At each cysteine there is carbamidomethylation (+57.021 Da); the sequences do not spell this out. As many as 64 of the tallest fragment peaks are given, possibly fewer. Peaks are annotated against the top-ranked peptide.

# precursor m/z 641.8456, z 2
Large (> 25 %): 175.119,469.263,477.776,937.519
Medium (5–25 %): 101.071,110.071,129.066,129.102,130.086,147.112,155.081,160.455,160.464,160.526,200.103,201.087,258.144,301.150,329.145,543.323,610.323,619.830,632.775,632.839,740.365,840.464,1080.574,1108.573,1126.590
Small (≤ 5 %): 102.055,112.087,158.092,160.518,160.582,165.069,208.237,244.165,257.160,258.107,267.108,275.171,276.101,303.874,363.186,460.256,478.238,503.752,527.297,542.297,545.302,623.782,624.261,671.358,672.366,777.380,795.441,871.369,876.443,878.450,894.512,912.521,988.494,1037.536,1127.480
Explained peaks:
m/z 101.071: a2
m/z 102.055: E immonium
m/z 112.087: R-17 immonium
m/z 129.066: b2
m/z 155.081: internal PG
m/z 158.092: y1-17
m/z 175.119: y1
m/z 200.103: b3
m/z 201.087: internal AE
m/z 258.107: internal GAE
m/z 301.150: a4
m/z 329.145: b4
m/z 469.263: y9-17^2+
m/z 477.776: y9^2+
m/z 542.297: y10^2+
m/z 543.323: y5
m/z 632.839: prec-18^2+
m/z 740.365: b8
m/z 840.464: y8-17
m/z 937.519: y9-17
m/z 1037.536: b11
m/z 1080.574: a12
m/z 1108.573: b12
Proposed sequence: AGAEPGTRPSLAR
Conf.: high
Modified residues: none
Molecular formula: C53H91N19O18
Backbone bonds with an ion: 6 of 12
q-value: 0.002
Protein match: Myosin light chain kinase 3 (MYLK3, Q32MK0)
Stretches of unproven order: A1-G2, P5-R8, P9-L11

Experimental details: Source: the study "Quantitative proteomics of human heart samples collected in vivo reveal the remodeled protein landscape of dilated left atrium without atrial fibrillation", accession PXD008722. Species: Homo sapiens. Recorded for this sample: material: right atrium biopsy; clinical group: mitral valve regurgitation; fraction: 11. The digestion used trypsin. Which instrument and fragmentation? Q Exactive and HCD.